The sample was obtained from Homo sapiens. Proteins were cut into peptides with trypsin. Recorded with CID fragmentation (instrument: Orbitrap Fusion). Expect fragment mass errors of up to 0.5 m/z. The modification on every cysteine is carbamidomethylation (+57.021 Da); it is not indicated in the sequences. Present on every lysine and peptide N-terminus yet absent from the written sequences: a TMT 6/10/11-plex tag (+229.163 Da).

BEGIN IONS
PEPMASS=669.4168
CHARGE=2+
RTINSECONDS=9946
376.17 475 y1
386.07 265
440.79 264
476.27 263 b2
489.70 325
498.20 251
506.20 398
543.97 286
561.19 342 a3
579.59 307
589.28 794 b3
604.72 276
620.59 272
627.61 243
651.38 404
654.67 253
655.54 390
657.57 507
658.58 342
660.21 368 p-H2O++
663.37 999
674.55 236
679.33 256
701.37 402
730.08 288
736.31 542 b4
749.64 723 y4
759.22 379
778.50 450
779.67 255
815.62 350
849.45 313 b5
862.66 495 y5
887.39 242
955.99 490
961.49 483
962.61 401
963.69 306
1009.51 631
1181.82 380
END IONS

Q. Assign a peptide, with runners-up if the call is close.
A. DMIFLLK
Posterior probability: 0.95

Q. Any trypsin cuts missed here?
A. No missed cleavages.

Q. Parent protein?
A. Caspase-10 (CASP10, Q92851), residues 133 to 139.

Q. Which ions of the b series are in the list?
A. b2, b3, b4 and b5.

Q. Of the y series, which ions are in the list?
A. y1, y4 and y5.